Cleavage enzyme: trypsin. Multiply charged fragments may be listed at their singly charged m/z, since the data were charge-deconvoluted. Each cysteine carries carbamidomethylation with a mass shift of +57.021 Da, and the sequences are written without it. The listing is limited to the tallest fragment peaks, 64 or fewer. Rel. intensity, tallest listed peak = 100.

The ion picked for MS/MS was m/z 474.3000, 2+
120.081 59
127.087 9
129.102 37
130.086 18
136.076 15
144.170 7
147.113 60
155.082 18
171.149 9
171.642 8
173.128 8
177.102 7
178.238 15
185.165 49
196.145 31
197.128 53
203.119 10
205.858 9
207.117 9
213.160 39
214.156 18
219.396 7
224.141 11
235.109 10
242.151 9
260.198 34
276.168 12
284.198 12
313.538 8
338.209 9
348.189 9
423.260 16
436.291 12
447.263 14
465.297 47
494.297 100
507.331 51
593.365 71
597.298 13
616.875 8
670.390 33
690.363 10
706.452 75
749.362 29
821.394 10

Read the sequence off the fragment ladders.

The neutral mass of the precursor (m/z 474.3000, 2+) is 946.585 Da.

y-ion series, C-terminus onward, starting at 19.018 (water plus a proton):
y1 147.113: +128.095 = K
y2 260.198: +113.085 = L/I
y3 423.260: +163.062 = Y
y4 494.297: +71.037 = A
y5 593.365: +99.068 = V
y6 706.452: +113.087 = L/I
The gap from the last y ion to the whole peptide (MH+) is 241.14, which corresponds to tentatively L/I + Q, order unknown

So far the sequence reads [241.14]LVAYLK, with masses in place of the unread parts. L is written for L/I.

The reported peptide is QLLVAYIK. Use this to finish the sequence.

241.14 = QL (calculated 241.143)
Calculated mass 946.585 Da; observed 946.585 Da.

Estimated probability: 99%
Marked peaks:
m/z 129.102: y1-H2O
m/z 130.086: y1-NH3
m/z 136.076: Imm-Y
m/z 147.113: y1
m/z 185.165: internal LV-CO
m/z 213.160: internal LV
m/z 214.156: a2
m/z 224.141: b2-H2O
m/z 235.109: internal AY
m/z 242.151: b2
m/z 260.198: y2
m/z 284.198: internal LVA
m/z 338.209: b3-NH3
m/z 348.189: internal AYI
m/z 423.260: y3
m/z 436.291: b4-H2O
m/z 447.263: internal LVAY
m/z 465.297: precursor-H2O++
m/z 494.297: y4
m/z 507.331: b5-H2O
m/z 593.365: y5
m/z 670.390: b6-H2O
m/z 706.452: y6